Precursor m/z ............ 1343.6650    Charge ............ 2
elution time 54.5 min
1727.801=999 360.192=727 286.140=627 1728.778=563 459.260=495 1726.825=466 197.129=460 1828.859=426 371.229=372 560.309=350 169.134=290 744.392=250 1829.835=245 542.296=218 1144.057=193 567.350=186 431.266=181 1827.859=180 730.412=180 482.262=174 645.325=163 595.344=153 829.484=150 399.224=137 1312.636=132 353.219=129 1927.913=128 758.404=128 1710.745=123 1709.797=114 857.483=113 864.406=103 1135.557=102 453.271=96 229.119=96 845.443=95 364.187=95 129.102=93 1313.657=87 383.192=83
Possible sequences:
* LDGLPVYVTPGSCGLGTLSMFLNTCK (confidence 0.90)
Formula: C119H192N28O36S3
Precursor mass error: -2.3 ppm
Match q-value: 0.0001
From protein: Methylmalonyl-CoA mutase (Amuc_1984, B2UNS9)
Precursor neutral mass: 2685.315 Da
Identified fragments:
PVY internal: 360.192
b(3): 286.140
y(17): 1728.778
PVYV internal: 459.260
a(4): 371.229
PVYVT internal: 560.309
y(18): 1829.835
a(6): 567.350
a(7): 730.412
b(6): 595.344
a(8): 829.484
b(4): 399.224
b(7): 758.404
b(8): 857.483
y(22)-H2O^2+: 1135.557
b(2): 229.119
YVT internal: 364.187
y(1)-H2O: 129.102
DGLP internal: 383.192

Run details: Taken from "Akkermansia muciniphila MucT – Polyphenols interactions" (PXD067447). The sample was taken from Akkermansia muciniphila ATCC BAA-835. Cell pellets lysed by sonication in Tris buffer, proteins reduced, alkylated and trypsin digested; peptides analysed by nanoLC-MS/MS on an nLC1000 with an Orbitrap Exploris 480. Recorded for this sample: strain: MucT (ATCC BAA-835); material: cells; medium: basal medium; treatment: vehicle control; time: 21 h. Digestion was done with trypsin. Mass spectrometer Orbitrap Exploris 480, fragmentation HCD.